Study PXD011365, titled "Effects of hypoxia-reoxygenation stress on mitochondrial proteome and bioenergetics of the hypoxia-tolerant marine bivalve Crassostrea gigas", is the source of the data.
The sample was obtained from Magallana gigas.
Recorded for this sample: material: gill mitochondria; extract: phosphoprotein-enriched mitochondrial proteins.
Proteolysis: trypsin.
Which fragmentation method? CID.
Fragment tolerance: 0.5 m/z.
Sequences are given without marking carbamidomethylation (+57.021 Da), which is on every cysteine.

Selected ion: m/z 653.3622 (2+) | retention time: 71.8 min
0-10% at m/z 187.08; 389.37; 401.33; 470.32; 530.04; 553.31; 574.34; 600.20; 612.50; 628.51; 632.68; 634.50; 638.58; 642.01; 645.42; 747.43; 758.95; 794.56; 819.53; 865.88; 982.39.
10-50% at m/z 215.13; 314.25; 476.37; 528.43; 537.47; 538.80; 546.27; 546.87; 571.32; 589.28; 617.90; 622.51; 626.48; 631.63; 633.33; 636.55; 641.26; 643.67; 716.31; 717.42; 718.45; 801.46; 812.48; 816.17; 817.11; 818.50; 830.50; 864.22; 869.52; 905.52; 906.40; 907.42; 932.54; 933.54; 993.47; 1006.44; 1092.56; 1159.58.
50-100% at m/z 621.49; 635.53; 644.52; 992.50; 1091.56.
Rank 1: TIVSSTGALSLEK
Posterior probability: 90%
PTMs: none
Elemental formula: C56H100N14O21
Calculated monoisotopic mass: 1304.7187 Da
Precursor mass error: -6.8 ppm
Cleavages seen: 8 of 12
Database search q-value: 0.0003
Observed mass: 1304.710 Da
Marked peaks: [(389.37, "y3 +LEK"), (476.37, "y4 +S"), (717.42, "y7 +GAL"), (818.50, "y8 +T"), (905.52, "y9 +S"), (992.50, "y10 +S"), (1091.56, "y11 +V"), (546.27, "y11²⁺"), (215.13, "b2 +TI"), (314.25, "b3 +V"), (401.33, "b4 +S"), (830.50, "b9"), (1159.58, "b12 +SLE"), (801.46, "y8-NH3"), (470.32, "b5-H2O"), (812.48, "b9-H2O"), (187.08, "a2"), (571.32, "b6-H2O or y5-H2O"), (589.28, "b6 or y5"), (644.52, "p-H2O²⁺"), (718.45, "y7 13C"), (819.53, "y8 13C"), (906.40, "y9 13C"), (993.47, "y10 13C"), (1092.56, "y11 13C")]